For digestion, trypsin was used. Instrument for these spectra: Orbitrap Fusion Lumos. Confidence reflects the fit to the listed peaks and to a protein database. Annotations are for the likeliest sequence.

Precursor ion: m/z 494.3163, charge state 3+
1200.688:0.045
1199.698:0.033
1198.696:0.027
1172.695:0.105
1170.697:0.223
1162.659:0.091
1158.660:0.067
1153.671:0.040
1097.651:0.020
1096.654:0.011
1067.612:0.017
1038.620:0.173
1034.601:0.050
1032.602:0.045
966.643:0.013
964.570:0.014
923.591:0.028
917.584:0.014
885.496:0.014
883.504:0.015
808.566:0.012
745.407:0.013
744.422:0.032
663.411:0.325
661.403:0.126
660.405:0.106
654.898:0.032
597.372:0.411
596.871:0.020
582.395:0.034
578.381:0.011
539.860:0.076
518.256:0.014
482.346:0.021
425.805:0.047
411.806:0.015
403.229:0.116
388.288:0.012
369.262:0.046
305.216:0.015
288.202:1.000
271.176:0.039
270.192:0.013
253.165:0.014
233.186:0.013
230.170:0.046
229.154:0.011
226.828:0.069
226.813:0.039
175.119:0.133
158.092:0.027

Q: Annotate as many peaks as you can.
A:
175.119 y1 +R
288.202 y2 +L
403.229 y3 +D
518.256 y4 +D
744.422 y6 +IL
369.262 b1++ +[TMTpro]-K[TMTpro]
425.805 b2++ +I
482.346 b3++ +L
539.860 b4++ +D
597.372 b5++ +D
158.092 y1-NH3
270.192 y2-H2O
271.176 y2-NH3
305.216 cleaved tag

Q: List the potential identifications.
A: {"[TMTpro]-K[TMTpro]ILDDLR": "99%"}

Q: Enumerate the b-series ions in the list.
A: b1, b2, b3, b4 and b5.

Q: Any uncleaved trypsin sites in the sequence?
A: It contains 1, located after K1.